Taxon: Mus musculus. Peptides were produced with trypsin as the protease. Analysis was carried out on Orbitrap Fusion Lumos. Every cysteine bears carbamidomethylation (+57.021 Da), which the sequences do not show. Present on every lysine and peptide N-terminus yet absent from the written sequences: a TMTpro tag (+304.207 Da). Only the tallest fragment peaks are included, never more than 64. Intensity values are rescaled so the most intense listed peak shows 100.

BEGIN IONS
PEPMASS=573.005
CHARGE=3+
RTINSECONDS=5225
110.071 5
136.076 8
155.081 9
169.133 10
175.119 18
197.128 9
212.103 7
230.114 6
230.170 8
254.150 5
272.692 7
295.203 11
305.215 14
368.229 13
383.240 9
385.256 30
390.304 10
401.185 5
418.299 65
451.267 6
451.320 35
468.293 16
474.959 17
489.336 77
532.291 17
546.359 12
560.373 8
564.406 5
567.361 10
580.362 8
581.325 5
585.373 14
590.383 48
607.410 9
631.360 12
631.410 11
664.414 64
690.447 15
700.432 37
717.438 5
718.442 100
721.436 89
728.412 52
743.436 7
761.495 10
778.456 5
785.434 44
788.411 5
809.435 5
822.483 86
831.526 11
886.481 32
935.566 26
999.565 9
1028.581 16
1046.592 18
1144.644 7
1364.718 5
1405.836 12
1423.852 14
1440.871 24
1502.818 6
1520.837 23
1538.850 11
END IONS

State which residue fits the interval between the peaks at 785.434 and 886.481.
The two peaks differ by 101.047; this matches threonine (T), residue mass 101.048.

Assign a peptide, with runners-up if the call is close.
LATQLTGPVM[+15.9949]PIR (confident, 99%)

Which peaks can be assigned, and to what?
155.081 is int(GP) | 169.133 is int(PV-CO) | 175.119 is y1 | 197.128 is int(PV) | 212.103 is int(TQ-H2O) | 230.114 is int(TQ) | 254.150 is int(GPV) | 305.215 is cleaved tag | 368.229 is y3-NH3 | 385.256 is y3 | 390.304 is a1 | 401.185 is int(GPVM[+15.9949]) | 418.299 is b1 | 468.293 is y4-CH4SO | 489.336 is b2 | 532.291 is y4 | 567.361 is y5-CH4SO | 590.383 is b3 | 631.360 is y5 | 664.414 is y6-CH4SO | 690.447 is a4 | 700.432 is b4-H2O | 718.442 is b4 | 721.436 is y7-CH4SO | 728.412 is y6 | 785.434 is y7 | 822.483 is y8-CH4SO | 831.526 is b5 | 886.481 is y8 | 935.566 is y9-CH4SO | 999.565 is y9

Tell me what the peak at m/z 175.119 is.
m/z 175.119 represents y1, namely the last residue (R), charge 1+.

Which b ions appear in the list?
b1, b2, b3, b4 and b5.